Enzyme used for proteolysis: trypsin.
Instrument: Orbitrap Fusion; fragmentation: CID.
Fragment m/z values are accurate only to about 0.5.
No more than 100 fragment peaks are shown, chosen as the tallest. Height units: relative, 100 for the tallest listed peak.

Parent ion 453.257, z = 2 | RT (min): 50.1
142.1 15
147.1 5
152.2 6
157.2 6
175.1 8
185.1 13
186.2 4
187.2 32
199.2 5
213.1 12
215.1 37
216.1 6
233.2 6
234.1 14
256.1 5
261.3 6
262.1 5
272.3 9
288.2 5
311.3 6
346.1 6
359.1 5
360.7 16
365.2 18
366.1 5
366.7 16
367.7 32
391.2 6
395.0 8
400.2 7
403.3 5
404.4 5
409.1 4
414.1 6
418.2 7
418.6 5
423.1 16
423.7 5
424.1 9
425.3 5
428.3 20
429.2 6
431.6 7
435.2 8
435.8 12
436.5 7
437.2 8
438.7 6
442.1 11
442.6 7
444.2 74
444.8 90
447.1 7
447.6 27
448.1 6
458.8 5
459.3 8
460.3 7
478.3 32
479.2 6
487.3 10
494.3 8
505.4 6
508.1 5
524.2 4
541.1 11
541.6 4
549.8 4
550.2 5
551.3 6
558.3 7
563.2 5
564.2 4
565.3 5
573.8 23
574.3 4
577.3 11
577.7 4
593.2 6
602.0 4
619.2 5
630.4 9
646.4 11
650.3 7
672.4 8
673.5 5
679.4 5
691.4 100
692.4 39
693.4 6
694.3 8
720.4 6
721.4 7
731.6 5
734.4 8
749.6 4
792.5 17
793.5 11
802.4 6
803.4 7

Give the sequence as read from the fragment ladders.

Precursor at m/z 453.257 and 2+, hence neutral mass 904.499 Da.

y series, reading in from the C-terminus, initial value water plus a proton (19.018):
y1 147.1: +128.1 = K/Q
y2 234.1: +87.0 = S
y3 365.2: +131.1 = M
y4 478.3: +113.1 = L/I
y5 577.3: +99.0 = V
y6 691.4: +114.1 = N
y7 792.5: +101.1 = T
From the last y ion up to MH+: 113.0 = L/I

From the N-terminus, the b series, with one proton (1.007) as its origin:
b2 215.1: +214.1 = a gap (could be D + V, or L/I + T, in either order)
b4 428.3: +213.2 = a gap (could be G + R, or N + V, in either order)
b6 672.4: +244.1 = a gap (could be D + E, or F + P, or L/I + M, or M(+15.99) + P, in either order)
Step from the final b ion to the whole peptide (MH+ - H2O): 215.1 = a gap (could be K/Q + S, or N + T, in either order)

The matched peptide is LTNVLMSK, calculated mass 904.505 Da. Note that the steps do not separate L from I or K from Q.

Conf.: near certain, 99%
Annotation:
147.1,y1
234.1,y2
365.2,y3
478.3,y4
577.3,y5
691.4,y6
792.5,y7
215.1,b2
428.3,b4
672.4,b6
311.3,b3-H2O
187.2,a2
444.2,precursor-H2O^2+
366.1,y3 13C
429.2,b4 13C
479.2,y4 13C
692.4,y6 13C
793.5,y7 13C